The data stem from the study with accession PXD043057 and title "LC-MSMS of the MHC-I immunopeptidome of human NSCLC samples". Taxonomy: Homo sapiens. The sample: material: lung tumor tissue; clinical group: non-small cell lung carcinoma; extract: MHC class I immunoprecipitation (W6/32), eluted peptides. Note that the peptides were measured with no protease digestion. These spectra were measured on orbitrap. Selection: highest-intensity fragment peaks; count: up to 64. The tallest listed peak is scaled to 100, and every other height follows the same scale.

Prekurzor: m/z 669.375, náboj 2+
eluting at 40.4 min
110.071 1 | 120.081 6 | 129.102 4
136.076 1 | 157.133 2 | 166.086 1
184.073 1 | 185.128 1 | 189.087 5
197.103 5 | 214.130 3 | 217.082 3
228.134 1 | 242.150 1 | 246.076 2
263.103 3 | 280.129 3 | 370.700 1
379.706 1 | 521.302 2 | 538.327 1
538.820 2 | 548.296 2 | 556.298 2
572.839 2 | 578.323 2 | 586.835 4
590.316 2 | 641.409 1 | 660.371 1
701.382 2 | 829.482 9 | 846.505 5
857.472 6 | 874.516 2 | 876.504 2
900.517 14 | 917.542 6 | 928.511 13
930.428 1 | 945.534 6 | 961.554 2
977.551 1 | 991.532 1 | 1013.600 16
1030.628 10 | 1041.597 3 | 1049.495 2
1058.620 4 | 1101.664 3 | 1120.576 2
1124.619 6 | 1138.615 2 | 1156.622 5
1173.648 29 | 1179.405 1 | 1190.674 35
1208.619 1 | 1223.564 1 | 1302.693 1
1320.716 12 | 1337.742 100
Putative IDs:
1. GRYGRKGVAINF, very high, 99%
Chemical formula: C60H96N20O15; Share of listed intensity explained: 52%; Organism: Homo sapiens; Order taken from the database: G1-R2, G4-R5, K6-A9
Marked peaks: 166.086: y1, 280.129: y2, 961.554: y9, 1124.619: y10, 214.130: b2, 590.316: b5, 945.534: b9, 1058.620: b10, 586.835: b11^2, 263.103: y2-NH3, 197.103: b2-NH3, 701.382: b6-NH3, 379.706: b7-NH3^2, 857.472: b8-NH3, 928.511: b9-NH3, 1041.597: b10-NH3, 521.302: b10-NH3^2, 578.323: b11-NH3^2, 917.542: a9, 1030.628: a10, 660.371: prec-H2O^2, 1337.742: prec, 228.134: int(GVA), 120.081: imm. F, 136.076: imm. Y
Further peaks fit a co-eluting peptide: SEEDARKNFQL [z=2] - 217.082: b2, 876.504: y7, 930.428: b8, 991.532: y8, 1120.576: y9